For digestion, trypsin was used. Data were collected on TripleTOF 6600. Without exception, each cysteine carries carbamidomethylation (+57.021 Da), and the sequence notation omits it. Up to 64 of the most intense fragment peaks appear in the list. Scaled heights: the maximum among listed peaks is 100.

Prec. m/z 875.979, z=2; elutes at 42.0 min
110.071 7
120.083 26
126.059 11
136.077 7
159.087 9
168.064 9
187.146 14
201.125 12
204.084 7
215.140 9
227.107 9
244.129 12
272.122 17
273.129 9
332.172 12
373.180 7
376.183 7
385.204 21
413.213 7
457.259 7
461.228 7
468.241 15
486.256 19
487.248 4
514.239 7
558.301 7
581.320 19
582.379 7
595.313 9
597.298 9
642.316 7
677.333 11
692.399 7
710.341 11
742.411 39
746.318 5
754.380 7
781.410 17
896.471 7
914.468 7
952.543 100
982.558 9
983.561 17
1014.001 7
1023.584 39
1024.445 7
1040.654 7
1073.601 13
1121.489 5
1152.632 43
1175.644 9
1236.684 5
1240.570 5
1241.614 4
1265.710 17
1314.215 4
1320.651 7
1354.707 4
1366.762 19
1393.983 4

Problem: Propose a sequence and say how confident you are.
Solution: DGVLTIEAPLPAIEANK
Probability: 99%

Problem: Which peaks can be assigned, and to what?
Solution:
461.228  y4
742.411  y7
952.543  y9
1023.584  y10
1152.632  y11
1265.710  y12
1366.762  y13
272.122  b3
385.204  b4
486.256  b5
896.471  b9
468.241  b5-H2O
581.320  b6-H2O
781.410  b8-H2O
244.129  a3
187.146  internal LT-CO
215.140  internal LT

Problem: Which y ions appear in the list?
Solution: y4, y7, y9, y10, y11, y12 and y13.

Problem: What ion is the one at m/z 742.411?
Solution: The peak at m/z 742.411 is the ion y7, which here means the last 7 residues (PAIEANK), charge 1+.

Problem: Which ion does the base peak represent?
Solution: What appears at m/z 952.543 is y9, namely the last 9 residues (PLPAIEANK), charge 1+.

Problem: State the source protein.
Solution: SHSP domain-containing protein (A0A1Z5L967), residues 153 to 169.